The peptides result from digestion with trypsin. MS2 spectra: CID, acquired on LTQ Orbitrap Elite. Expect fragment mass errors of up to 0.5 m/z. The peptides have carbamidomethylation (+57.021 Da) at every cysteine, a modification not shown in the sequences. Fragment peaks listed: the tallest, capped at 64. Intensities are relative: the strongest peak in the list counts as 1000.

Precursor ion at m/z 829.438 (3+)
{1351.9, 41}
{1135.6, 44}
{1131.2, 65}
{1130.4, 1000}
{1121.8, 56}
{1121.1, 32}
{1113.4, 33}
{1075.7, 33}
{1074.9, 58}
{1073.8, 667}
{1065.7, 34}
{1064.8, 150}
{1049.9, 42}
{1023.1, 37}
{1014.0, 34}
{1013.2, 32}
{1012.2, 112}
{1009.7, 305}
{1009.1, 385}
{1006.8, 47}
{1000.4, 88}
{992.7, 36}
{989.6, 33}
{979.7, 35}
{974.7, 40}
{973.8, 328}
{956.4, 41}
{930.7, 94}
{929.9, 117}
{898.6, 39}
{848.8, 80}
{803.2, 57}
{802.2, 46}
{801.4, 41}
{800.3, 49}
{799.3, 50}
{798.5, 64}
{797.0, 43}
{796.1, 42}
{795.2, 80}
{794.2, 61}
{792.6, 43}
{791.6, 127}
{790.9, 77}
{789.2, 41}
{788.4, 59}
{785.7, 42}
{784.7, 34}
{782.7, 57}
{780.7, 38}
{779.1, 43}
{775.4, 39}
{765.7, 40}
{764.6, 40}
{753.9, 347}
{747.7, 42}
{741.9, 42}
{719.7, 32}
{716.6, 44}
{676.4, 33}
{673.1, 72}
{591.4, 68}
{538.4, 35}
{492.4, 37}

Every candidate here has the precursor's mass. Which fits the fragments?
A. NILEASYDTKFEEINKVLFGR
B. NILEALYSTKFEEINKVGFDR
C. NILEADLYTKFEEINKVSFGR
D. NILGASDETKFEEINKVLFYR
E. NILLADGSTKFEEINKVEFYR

Choose A, NILEASYDTKFEEINKVLFGR. Count of matched b and y ions: 16 for A, 6 for B, 6 for C, 6 for D and 6 for E.

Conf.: near certain, 99%
Peak annotations:
y19 2+ 1130.4
y18 2+ 1073.8
y17 2+ 1009.1
y19 3+ 753.9
y16 2+ 973.8
y18-H2O 2+ 1064.8
y15 2+ 929.9
y17-H2O 2+ or y17-NH3 2+ 1000.4
y14 2+ 848.8
y5 591.4
b10 1135.6
y11 1351.9
y4 492.4
y11 2+ 676.4